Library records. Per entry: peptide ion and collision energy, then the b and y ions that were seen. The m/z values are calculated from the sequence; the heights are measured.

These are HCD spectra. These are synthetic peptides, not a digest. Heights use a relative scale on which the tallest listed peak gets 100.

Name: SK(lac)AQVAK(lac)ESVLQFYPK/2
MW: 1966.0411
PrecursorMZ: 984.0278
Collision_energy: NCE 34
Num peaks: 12
147.11 30 y1
244.17 62 y2
288.16 100 b2
359.19 76 b3
407.23 22 y3
487.25 20 b4
554.30 20 y4
657.36 7 b6
682.36 17 y5
795.44 20 y6
981.54 10 y8
986.52 37 b8

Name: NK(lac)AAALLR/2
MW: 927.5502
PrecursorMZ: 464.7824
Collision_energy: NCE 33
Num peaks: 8
175.12 18 y1
288.20 1 y2
386.20 8 b3
407.76 3 y7^2
457.24 4 b4
472.32 37 y4
543.36 100 y5
814.51 20 y7

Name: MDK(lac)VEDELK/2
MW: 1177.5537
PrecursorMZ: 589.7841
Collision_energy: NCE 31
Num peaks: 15
147.11 88 y1
247.07 28 b2
260.20 40 y2
317.16 5 y5^2
389.24 25 y3
447.19 59 b3
466.75 18 y7^2
504.27 23 y4
524.26 5 y8^2
546.26 20 b4
633.31 70 y5
675.30 4 b5
732.38 100 y6
932.49 51 y7
1047.52 67 y8

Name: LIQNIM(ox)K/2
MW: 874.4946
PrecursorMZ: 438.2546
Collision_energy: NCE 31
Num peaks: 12
147.11 54 y1
227.18 32 b2
294.15 37 y2
325.17 9 y5^2
355.23 6 b3
381.71 7 y6^2
407.23 17 y3
469.28 7 b4
521.28 28 y4
582.36 3 b5
649.33 100 y5
762.42 26 y6

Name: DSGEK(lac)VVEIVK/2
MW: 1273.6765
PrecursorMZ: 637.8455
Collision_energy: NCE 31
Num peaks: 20
147.11 60 y1
203.07 27 b2
246.18 48 y2
260.09 11 b3
359.27 34 y3
389.13 16 b4
443.78 19 y7^2
488.31 40 y4
508.31 5 y8^2
536.82 8 y9^2
580.33 4 y10^2
587.38 62 y5
589.25 20 b5
686.44 100 y6
688.31 14 b6
787.38 1 b7
886.56 59 y7
916.43 2 b8
1015.60 20 y8
1072.62 23 y9

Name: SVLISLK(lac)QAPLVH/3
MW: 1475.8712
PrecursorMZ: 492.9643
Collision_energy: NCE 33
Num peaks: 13
156.08 100 y1
187.11 62 b2
233.14 26 y4^2
255.15 46 y2
300.19 49 b3
368.23 11 y3
413.28 7 b4
432.75 10 y7^2
465.28 85 y4
536.32 39 y5
664.38 18 y6
864.49 17 y7
1064.61 18 y9

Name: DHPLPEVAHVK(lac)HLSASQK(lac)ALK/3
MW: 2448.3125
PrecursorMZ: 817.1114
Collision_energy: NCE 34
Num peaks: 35
147.11 3 y1
253.09 100 b2
260.20 3 y2
331.23 5 y3
350.15 9 b3
463.23 8 b4
498.75 2 b9^2
531.35 4 y4
577.83 1 y10^2
648.34 2 b11^2
659.41 1 y5
677.89 2 y11^2
689.33 1 b6
727.42 1 y12^2
746.44 3 y6
788.39 1 b7
795.95 4 y13^2
816.93 1 b14^2
817.48 10 y7
831.47 4 y14^2
859.43 4 b8
881.00 2 y15^2
904.51 13 y8
994.05 36 y17^2
996.49 2 b9
1017.59 8 y9
1050.59 5 y18^2
1095.56 1 b10
1095.57 1 b19^2
1099.12 29 y19^2
1154.65 12 y10
1354.77 10 y11
1453.84 7 y12
1590.90 4 y13
1661.93 4 y14

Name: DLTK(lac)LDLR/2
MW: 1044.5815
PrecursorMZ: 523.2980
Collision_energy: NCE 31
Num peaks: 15
175.12 28 y1
229.12 37 b2
288.20 100 y2
322.19 1 b5^2
330.17 7 b3
358.72 7 y5^2
403.23 25 y3
409.24 16 y6^2
465.78 1 y7^2
516.31 52 y4
530.28 4 b4
643.37 1 b5
716.43 48 y5
817.48 78 y6
871.48 1 b7

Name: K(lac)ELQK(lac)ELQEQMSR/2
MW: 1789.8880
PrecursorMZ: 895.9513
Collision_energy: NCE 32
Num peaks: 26
175.12 32 y1
262.15 37 y2
330.17 100 b2
393.19 26 y3
443.25 66 b3
446.22 2 y7^2
507.28 3 b7^2
521.25 39 y4
571.31 32 b4
610.80 7 y9^2
650.29 54 y5
674.83 4 y10^2
731.37 12 y11^2
771.42 11 b5
778.35 38 y6
891.44 62 y7
900.47 15 b6
1013.55 6 b7
1020.48 91 y8
1141.61 9 b8
1220.59 72 y9
1270.65 1 b9
1348.65 30 y10
1461.74 56 y11
1529.75 1 b11
1590.78 9 y12

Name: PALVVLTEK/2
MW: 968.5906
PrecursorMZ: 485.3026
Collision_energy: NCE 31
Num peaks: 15
147.11 21 y1
169.10 100 b2
276.16 12 y2
282.18 40 b3
377.20 18 y3
381.25 10 b4
401.26 3 y7^2
480.32 10 b5
490.29 20 y4
589.36 29 y5
593.40 1 b6
688.42 34 y6
801.51 55 y7
823.49 1 b8
872.55 44 y8

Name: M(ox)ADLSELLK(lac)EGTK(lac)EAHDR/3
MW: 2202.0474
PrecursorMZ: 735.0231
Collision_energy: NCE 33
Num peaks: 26
175.12 55 y1
219.08 49 b2
290.15 13 y2
334.11 47 b3
414.20 7 y6^2
427.20 19 y3
447.19 10 b4
464.73 6 y7^2
493.24 14 y8^2
498.24 29 y4
557.76 8 y9^2
627.28 24 y5
657.82 18 y10^2
714.36 14 y11^2
770.90 13 y12^2
776.35 8 b7
827.40 21 y6
835.42 11 y13^2
878.94 14 y14^2
928.45 13 y7
935.48 16 y15^2
985.47 95 y8
992.99 15 y16^2
1114.51 100 y9
1314.63 48 y10
1427.71 23 y11

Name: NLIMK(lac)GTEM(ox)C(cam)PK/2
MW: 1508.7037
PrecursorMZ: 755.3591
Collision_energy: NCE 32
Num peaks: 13
147.11 22 y1
228.13 98 b2
244.17 14 y2
341.22 100 b3
365.20 1 b6^2
472.26 13 b4
672.37 2 b5
682.31 2 b11^2
838.34 7 y7
959.49 1 b8
1106.52 11 b9
1169.50 3 y9
1395.67 3 y11

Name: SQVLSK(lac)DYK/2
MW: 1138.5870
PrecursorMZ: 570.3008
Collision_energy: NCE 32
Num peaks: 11
147.11 6 y1
216.10 100 b2
310.18 16 y2
315.17 22 b3
413.22 1 y6^2
425.20 9 y3
428.25 2 b4
625.32 8 y4
712.35 36 y5
825.44 49 y6
924.50 58 y7

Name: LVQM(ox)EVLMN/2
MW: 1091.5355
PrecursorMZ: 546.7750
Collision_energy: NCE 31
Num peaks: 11
133.06 100 y1
213.16 7 b2
264.10 27 y2
341.22 8 b3
476.25 8 y4
488.25 11 b4
605.30 8 y5
617.30 24 b5
716.36 34 b6
829.45 9 b7
960.49 8 b8